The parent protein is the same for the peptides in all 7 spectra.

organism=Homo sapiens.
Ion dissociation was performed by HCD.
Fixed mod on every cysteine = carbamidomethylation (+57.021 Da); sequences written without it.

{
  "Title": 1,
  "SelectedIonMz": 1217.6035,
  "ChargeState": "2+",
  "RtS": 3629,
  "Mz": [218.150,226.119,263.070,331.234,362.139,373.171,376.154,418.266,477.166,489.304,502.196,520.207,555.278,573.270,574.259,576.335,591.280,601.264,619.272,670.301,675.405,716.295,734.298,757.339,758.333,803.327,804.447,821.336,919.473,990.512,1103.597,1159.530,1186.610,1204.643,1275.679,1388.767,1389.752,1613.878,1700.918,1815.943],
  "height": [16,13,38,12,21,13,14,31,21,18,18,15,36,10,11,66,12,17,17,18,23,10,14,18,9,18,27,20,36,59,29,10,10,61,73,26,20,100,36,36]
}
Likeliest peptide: GSIDM(+15.99)VDSPQLATLADEVSASLAK 99%
What each peak is:
y2+ 218.150
y3+ 331.234
y4+ 418.266
y5+ 489.304
y6+ 576.335
y7+ 675.405
y8+ 804.447
y9+ 919.473
y10+ 990.512
y11+ 1103.597
y12+ 1204.643
y13+ 1275.679
y14+ 1388.767
y16+ 1613.878
y17+ 1700.918
y18+ 1815.943
b4+ 373.171
b5+ 520.207
b6+ 619.272
b7+ 734.298
b8+ 821.336
b11+ 1159.530
b5-H2O+ 502.196
b6-CH4SO+ 555.278
b6-H2O+ 601.264
b7-CH4SO+ 670.301
b7-H2O+ 716.295
b8-CH4SO+ 757.339
b8-H2O+ 803.327
a6+ 591.280
internal PQ 226.119
internal DM(+15.99) 263.070
internal DM(+15.99)V 362.139
internal IDM(+15.99) 376.154
internal DM(+15.99)VD 477.166

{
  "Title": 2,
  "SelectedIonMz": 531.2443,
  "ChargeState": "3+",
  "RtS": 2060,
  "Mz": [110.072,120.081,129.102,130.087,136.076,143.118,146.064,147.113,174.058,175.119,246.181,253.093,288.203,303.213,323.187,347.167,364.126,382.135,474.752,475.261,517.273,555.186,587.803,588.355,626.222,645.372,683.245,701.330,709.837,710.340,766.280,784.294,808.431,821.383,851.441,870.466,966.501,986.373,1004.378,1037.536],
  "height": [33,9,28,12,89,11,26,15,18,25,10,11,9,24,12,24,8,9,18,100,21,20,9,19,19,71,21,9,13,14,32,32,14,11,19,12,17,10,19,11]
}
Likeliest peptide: (+42.01)-MEDHAGTYGLGDRK 99%
What each peak is:
y1+ 147.113
y2+ 303.213
y4+ 475.261
y6+ 645.372
y6++ 323.187
y7+ 808.431
y9+ 966.501
y10+ 1037.536
y11++ 587.803
y13++ 709.837
b1+ 174.058
b4+ 555.186
b5+ 626.222
b6+ 683.245
b7+ 784.294
b9+ 1004.378
y1-H2O+ 129.102
y1-NH3+ 130.087
y9-H2O++ 474.752
y13-NH3++ 701.330
b7-H2O+ 766.280
b9-H2O+ 986.373
a1+ 146.064
internal DH 253.093
internal EDH-H2O 364.126
internal EDH 382.135
immonium H 110.072
immonium Y 136.076
y13++ iso1 710.340

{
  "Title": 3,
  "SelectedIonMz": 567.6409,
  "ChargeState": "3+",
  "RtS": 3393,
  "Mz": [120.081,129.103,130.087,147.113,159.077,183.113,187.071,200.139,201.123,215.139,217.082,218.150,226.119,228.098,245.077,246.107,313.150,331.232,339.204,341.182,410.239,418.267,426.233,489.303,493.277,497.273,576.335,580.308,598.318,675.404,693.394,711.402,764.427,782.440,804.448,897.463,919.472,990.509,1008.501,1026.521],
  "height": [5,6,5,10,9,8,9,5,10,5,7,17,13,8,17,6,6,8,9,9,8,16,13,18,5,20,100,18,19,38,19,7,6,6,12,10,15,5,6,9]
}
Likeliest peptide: SPQLATLADEVSASLAK 98%
What each peak is:
y1+ 147.113
y2+ 218.150
y3+ 331.232
y4+ 418.267
y5+ 489.303
y6+ 576.335
y7+ 675.404
y8+ 804.448
y9+ 919.472
y10+ 990.509
b3+ 313.150
b4+ 426.233
b5+ 497.273
b6+ 598.318
b7+ 711.402
b8+ 782.440
b9+ 897.463
y1-H2O+ 129.103
y1-NH3+ 130.087
y2-H2O+ 200.139
y2-NH3+ 201.123
b6-H2O+ 580.308
b7-H2O+ 693.394
b8-H2O+ 764.427
b10-H2O+ 1008.501
internal SA 159.077
internal AD 187.071
internal TL 215.139
internal DE-CO 217.082
internal PQ 226.119
internal SAS-H2O 228.098
internal DE 245.077
internal SAS 246.107
internal PQL 339.204
internal PQLA 410.239

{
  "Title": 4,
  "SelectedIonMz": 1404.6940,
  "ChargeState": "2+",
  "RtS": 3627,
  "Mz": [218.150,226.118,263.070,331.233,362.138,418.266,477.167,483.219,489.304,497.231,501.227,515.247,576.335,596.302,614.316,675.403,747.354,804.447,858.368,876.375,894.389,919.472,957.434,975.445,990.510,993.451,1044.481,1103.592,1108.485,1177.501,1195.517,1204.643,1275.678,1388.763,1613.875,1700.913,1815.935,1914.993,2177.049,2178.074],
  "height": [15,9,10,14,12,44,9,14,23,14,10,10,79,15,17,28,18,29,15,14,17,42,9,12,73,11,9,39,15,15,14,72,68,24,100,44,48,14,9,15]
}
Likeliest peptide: VSSTGSIDM(+15.99)VDSPQLATLADEVSASLAK 99%
What each peak is:
y2+ 218.150
y3+ 331.233
y4+ 418.266
y5+ 489.304
y6+ 576.335
y7+ 675.403
y8+ 804.447
y9+ 919.472
y10+ 990.510
y11+ 1103.592
y12+ 1204.643
y13+ 1275.678
y14+ 1388.763
y16+ 1613.875
y17+ 1700.913
y18+ 1815.935
y19+ 1914.993
y21+ 2177.049
b8+ 747.354
b9+ 894.389
b10+ 993.451
b11+ 1108.485
b12+ 1195.517
b6-H2O+ 501.227
b7-H2O+ 614.316
b9-H2O+ 876.375
b10-H2O+ 975.445
b11-CH4SO+ 1044.481
b12-H2O+ 1177.501
internal PQ 226.118
internal DM(+15.99) 263.070
internal DM(+15.99)V 362.138
internal DM(+15.99)VD 477.167

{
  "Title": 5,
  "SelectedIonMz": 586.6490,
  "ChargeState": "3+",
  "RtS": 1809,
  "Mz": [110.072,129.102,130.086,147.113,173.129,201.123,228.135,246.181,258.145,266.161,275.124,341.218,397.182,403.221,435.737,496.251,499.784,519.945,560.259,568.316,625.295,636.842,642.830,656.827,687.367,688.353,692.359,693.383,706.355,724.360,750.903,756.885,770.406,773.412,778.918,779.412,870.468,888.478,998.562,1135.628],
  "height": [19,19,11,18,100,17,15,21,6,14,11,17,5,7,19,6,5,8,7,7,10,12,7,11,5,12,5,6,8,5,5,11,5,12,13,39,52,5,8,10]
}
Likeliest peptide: SLGN(+0.98)IHHKPGGGQVEVK 99%
What each peak is:
y1+ 147.113
y2+ 246.181
y8+ 773.412
y9+ 870.468
y9++ 435.737
y10+ 998.562
y10++ 499.784
y11+ 1135.628
y11++ 568.316
y12++ 636.842
y13++ 693.383
y14++ 750.903
y15++ 779.412
y15+++ 519.945
b2+ 201.123
b3+ 258.145
b8+ 888.478
b13++ 642.830
b14++ 692.359
b15++ 756.885
y1-H2O+ 129.102
y1-NH3+ 130.086
y15-H2O++ 770.406
a2+ 173.129
internal QV 228.135
internal HK 266.161
internal HH 275.124
internal PGGGQ 397.182
internal HHK 403.221
internal PGGGQV 496.251
immonium H 110.072

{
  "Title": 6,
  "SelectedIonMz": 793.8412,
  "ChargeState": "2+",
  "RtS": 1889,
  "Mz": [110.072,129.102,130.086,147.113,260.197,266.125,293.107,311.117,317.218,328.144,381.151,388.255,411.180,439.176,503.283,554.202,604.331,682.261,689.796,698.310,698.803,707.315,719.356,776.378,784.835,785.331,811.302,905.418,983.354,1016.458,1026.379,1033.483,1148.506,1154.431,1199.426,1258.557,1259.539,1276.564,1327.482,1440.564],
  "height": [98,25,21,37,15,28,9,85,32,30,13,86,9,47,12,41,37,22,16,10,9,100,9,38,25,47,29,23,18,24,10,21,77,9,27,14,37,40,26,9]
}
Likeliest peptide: (+42.01)-MHQDQEGDTDAGLK 99%
What each peak is:
y1+ 147.113
y2+ 260.197
y3+ 317.218
y4+ 388.255
y5+ 503.283
y6+ 604.331
y7+ 719.356
y8+ 776.378
y9+ 905.418
y10+ 1033.483
y11+ 1148.506
y12+ 1276.564
y13++ 707.315
b2+ 311.117
b3+ 439.176
b4+ 554.202
b5+ 682.261
b6+ 811.302
b8+ 983.354
b10+ 1199.426
b12+ 1327.482
b13+ 1440.564
y1-H2O+ 129.102
y1-NH3+ 130.086
y10-NH3+ 1016.458
y12-H2O+ 1258.557
y12-NH3+ 1259.539
y13-H2O++ 698.310
y13-NH3++ 698.803
b2-H2O+ 293.107
a3+ 411.180
prec-H2O++ 784.835
prec-NH3++ 785.331
internal HQ 266.125
internal HQD 381.151
immonium H 110.072

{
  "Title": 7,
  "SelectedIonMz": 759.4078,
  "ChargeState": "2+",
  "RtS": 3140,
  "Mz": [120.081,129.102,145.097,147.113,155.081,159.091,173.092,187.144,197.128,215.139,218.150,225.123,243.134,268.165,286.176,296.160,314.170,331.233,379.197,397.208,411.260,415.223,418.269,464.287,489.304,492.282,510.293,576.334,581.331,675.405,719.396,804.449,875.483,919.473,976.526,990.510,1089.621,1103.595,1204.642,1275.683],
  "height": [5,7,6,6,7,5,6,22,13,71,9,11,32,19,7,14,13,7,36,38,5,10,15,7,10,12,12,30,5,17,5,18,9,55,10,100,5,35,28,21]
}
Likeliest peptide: Q(+0.98)LATLADEVSASLAK 99%
What each peak is:
y1+ 147.113
y2+ 218.150
y3+ 331.233
y4+ 418.269
y5+ 489.304
y6+ 576.334
y7+ 675.405
y8+ 804.449
y9+ 919.473
y10+ 990.510
y11+ 1103.595
y12+ 1204.642
y13+ 1275.683
b2+ 243.134
b3+ 314.170
b4+ 415.223
y1-H2O+ 129.102
b2-H2O+ 225.123
b3-H2O+ 296.160
b4-H2O+ 397.208
b5-H2O+ 510.293
b6-H2O+ 581.331
a2+ 215.139
a3+ 286.176
internal AT-CO 145.097
internal AT-H2O 155.081
internal AT 173.092

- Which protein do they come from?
  Microtubule-associated protein tau (MAPT, P10636).

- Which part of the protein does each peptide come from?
  MEDHAGTYGLGDRK (11-24), MHQDQEGDTDAGLK (31-44), SLGNIHHKPGGGQVEVK (641-657), VSSTGSIDMVDSPQLATLADEVSASLAK (728-755), GSIDMVDSPQLATLADEVSASLAK (732-755), SPQLATLADEVSASLAK (739-755), QLATLADEVSASLAK (741-755).

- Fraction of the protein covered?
  In residues: 73 of 758, or 10%.